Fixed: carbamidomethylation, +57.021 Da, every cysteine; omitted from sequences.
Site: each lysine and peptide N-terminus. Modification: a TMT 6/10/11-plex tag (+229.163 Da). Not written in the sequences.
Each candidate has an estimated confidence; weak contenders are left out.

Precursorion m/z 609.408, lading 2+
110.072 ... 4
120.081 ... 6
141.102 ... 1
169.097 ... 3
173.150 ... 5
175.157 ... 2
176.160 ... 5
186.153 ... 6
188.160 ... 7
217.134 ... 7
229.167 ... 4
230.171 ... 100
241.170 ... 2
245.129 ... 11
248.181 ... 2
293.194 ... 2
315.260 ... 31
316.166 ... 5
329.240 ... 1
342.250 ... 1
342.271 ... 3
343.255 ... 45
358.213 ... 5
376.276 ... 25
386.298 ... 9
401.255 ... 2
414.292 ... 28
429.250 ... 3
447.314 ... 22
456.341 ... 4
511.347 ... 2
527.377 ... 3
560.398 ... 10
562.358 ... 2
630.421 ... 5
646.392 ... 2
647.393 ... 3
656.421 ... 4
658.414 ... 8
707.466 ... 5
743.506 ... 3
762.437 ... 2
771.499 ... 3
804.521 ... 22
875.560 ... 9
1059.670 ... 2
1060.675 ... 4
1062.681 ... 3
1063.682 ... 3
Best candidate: LAPFIAK
Probability: 0.70
Lower-ranked matches: IAPFIAK (0.30)
These differ only by I and L, which have the same mass.
Neutral mass: 1216.801 Da
Fragment matches under the best match: 376.276 -> y1 | 447.314 -> y2 | 560.398 -> y3 | 707.466 -> y4 | 804.521 -> y5 | 875.560 -> y6 | 343.255 -> b1 | 414.292 -> b2 | 511.347 -> b3 | 658.414 -> b4 | 771.499 -> b5 | 315.260 -> a1 | 386.298 -> a2 | 630.421 -> a4 | 743.506 -> a5 | 141.102 -> int. AP-CO | 169.097 -> int. AP | 217.134 -> int. PF-CO | 245.129 -> int. PF | 316.166 -> int. APF | 358.213 -> int. PFI | 429.250 -> int. APFI | 120.081 -> immonium F | 230.171 -> cleaved tag

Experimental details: The sample comes from Mus musculus. Sample conditions: material: skeletal muscle. The protein sample was treated with trypsin for digestion. Which instrument? Q Exactive HF.